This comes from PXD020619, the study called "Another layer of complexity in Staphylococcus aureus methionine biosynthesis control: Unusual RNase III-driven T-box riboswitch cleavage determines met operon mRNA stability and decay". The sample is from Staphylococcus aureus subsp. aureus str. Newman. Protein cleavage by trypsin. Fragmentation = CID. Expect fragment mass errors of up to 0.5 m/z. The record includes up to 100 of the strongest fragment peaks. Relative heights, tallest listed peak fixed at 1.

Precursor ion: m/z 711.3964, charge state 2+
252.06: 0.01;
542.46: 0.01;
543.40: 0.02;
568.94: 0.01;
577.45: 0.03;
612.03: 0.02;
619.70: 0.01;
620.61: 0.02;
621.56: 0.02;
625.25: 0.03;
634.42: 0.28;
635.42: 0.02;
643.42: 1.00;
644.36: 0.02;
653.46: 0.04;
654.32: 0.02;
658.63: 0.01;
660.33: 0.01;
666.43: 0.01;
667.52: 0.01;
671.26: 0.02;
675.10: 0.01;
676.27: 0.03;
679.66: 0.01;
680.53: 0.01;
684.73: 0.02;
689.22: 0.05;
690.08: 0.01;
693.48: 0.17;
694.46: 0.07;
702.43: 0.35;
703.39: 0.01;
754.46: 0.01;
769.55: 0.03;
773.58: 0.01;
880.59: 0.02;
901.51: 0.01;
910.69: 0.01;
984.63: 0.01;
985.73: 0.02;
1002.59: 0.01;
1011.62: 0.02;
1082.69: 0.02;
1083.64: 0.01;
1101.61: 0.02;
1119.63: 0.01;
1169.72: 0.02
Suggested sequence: R[+10.0083]GGGVSETFTVR[+10.0083]K[+8.0142]
P(correct): 99%
Modifications: a heavy SILAC label on R1, a heavy SILAC label on R12 and a heavy SILAC label on K13
Chemical formula: C41[13C]18H100N10[15N]10O19
Calculated monoisotopic mass: 1420.7781 Da
Backbone bonds with an ion: 3 of 12
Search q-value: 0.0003
From protein: Large ribosomal subunit protein bL19 (rplS, A6QGE1)
Organism: Staphylococcus aureus
Neutral mass: 1420.778 Da
Order taken from the database: R1-E7, T8-V11
Interpreted peaks: 702.43 = prec-H2O²⁺ | 634.42 = b12²⁺ | 653.46 = b7 | 769.55 = y6 | 1101.61 = b11 | 654.32 = b7 isotope